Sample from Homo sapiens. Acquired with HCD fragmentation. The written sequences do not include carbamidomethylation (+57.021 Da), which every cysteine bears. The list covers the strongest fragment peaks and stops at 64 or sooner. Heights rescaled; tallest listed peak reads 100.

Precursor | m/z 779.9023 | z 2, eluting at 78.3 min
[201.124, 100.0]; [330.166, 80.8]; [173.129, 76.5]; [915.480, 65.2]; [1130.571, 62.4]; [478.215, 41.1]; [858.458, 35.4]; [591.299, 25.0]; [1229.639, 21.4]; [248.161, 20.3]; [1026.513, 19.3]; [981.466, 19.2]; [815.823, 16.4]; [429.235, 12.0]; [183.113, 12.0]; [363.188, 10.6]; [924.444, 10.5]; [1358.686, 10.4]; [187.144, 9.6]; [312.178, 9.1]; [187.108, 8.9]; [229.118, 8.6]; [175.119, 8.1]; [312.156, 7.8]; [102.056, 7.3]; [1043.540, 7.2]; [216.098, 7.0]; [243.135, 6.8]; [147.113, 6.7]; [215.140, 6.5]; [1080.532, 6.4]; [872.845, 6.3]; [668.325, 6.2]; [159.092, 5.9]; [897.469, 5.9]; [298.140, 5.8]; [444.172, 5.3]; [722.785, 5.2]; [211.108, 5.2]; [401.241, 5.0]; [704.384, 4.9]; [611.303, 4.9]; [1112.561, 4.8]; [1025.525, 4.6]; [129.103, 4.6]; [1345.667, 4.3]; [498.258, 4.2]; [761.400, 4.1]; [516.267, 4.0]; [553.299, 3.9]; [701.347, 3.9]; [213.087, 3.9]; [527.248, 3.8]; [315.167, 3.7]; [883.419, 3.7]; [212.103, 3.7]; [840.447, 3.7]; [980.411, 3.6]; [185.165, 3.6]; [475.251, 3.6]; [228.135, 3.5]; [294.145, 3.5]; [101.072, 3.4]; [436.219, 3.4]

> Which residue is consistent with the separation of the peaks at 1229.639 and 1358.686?
Observed difference: 129.047. Matching residue: glutamate (E). Residue mass: 129.043.

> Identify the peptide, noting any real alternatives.
SLEVSQGPGLLN[Deamidated]DTK
Confidence in the match: almost certain, 99%

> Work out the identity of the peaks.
{"101.072": "imm Q", "102.056": "imm E", "129.103": "y1-H2O", "147.113": "y1", "173.129": "a2", "183.113": "b2-H2O", "187.108": "internal VS", "201.124": "b2", "211.108": "internal EV-H2O", "212.103": "internal GPG", "215.140": "internal LE-CO", "216.098": "internal SQ", "229.118": "internal EV", "243.135": "internal LE", "248.161": "y2", "312.156": "b3-H2O", "315.167": "internal VSQ", "330.166": "b3", "363.188": "y3", "401.241": "a4", "429.235": "b4", "478.215": "y4", "498.258": "b5-H2O", "516.267": "b5", "591.299": "y5", "611.303": "internal PGLLN[Deamidated]D", "701.347": "b7", "704.384": "y6", "761.400": "y7", "840.447": "y8-H2O", "858.458": "y8", "897.469": "y9-H2O", "915.480": "y9", "1025.525": "y10-H2O", "1026.513": "y10-NH3", "1043.540": "y10", "1112.561": "y11-H2O", "1130.571": "y11", "1229.639": "y12", "1358.686": "y13"}

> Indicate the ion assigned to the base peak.
For m/z 201.124, the assignment is b2: the first 2 residues (SL), charge 1+.

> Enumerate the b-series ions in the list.
b2, b3, b4, b5 and b7.